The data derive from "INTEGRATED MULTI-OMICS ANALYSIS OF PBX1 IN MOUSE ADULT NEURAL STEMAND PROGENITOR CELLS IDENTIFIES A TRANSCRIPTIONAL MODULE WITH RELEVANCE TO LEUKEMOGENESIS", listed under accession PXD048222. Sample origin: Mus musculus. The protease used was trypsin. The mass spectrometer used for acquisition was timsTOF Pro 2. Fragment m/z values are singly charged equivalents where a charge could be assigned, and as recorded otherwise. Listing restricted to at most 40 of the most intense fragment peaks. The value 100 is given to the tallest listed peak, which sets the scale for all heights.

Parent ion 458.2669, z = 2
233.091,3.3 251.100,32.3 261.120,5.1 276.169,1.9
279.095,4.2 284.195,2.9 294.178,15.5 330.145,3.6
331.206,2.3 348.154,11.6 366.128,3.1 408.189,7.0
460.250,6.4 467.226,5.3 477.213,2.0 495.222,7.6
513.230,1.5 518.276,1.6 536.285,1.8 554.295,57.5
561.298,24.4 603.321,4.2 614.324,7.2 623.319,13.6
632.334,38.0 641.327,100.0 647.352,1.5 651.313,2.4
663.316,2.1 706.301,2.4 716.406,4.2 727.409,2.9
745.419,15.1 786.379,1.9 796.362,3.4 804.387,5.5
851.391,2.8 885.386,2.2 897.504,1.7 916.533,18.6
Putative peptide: GLLATEVGR, 99%
Chemical formula: C39H70N12O13 | Mass error: +0.8 ppm | Backbone bonds with an ion: 5 of 8 | Order taken from the database: G1-L2, V7-R9
Identified fragments: y3 at 331.206; y4 at 460.250; y5 at 561.298; y6 at 632.334; y7 at 745.419; b3 at 284.195; y6-H2O at 614.324; y7-H2O at 727.409